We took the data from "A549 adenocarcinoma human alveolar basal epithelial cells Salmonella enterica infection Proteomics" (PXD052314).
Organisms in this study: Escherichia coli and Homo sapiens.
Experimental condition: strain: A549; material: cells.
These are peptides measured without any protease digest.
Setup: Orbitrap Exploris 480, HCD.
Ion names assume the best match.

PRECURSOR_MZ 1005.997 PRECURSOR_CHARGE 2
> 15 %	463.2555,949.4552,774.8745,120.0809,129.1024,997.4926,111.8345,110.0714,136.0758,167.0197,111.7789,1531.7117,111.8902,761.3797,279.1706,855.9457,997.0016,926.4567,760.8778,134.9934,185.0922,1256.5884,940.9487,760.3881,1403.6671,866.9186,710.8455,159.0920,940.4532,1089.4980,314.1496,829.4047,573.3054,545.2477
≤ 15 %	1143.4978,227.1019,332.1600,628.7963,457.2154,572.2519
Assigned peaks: 279.1706 (y2 +FL); 463.2555 (y4 +PS); 855.9457 (y14(2+)); 457.2154 (b4); 760.3881 (b6 +FR); 1089.4980 (b9 +CPE); 545.2477 (b9(2+)); 710.8455 (b12(2+) +ALF); 774.8745 (b13(2+) +Q); 866.9186 (b15(2+) +PS); 940.4532 (b16(2+) +F); 573.3054 (y5-H2O); 1143.4978 (b10-NH3); 572.2519 (b10-NH3(2+)); 1256.5884 (b11-NH3); 628.7963 (b11-NH3(2+)); 1403.6671 (b12-NH3); 1531.7117 (b13-NH3); 997.0016 (precursor-H2O(2+)); 997.4926 (precursor-NH3(2+)); 185.0922 (int. PS); 227.1019 (int. PE); 314.1496 (int. PSF-H2O); 332.1600 (int. PSF); 120.0809 (Imm-F); 940.9487 (b16(2+) 13C)
First choice: GNERFRCPEALFQPSFL (prob. 0.50); or GNERFRCPEAIFQPSFL (prob. 0.50)
Measured neutral mass: 2009.979 Da